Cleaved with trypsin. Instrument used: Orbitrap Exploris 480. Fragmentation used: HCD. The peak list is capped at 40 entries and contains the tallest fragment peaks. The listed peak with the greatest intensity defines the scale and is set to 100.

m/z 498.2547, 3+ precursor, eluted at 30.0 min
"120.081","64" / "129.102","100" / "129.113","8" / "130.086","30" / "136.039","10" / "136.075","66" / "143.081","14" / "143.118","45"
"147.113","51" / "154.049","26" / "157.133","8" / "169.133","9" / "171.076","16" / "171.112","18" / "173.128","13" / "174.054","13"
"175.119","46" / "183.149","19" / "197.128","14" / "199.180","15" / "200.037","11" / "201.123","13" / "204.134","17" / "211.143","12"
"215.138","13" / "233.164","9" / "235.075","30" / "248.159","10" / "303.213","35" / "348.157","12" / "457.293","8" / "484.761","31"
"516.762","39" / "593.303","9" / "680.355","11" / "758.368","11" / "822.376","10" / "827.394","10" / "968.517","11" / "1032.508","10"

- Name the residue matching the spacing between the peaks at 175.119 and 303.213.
  A difference of 128.094 is observed; it matches lysine (K), residue mass 128.095.

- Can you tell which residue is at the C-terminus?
  It is arginine (R).

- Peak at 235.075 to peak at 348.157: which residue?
  Difference 113.082, in line with leucine or isoleucine (L/I) (residue mass 113.084).

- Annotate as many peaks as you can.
  175.119 -> y1, 516.762 -> y8++, 303.213 -> y2, 484.761 -> y8-CH4SO++, 235.075 -> b2, 171.076 -> b2-CH4SO, 348.157 -> b3, 968.517 -> y8-CH4SO, 1032.508 -> y8, 822.376 -> y6, 129.113 -> immonium R

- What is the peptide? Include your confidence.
  SM(ox)IIPLM(ox)QEDKR, probability 99%

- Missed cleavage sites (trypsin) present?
  1, C-terminal to K11.

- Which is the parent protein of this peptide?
  Peroxisomal fatty acid beta-oxidation multifunctional protein MFP2 (MFP2, Q9ZPI5), residues 565 to 576 (not unique: other genes encoding it, 2).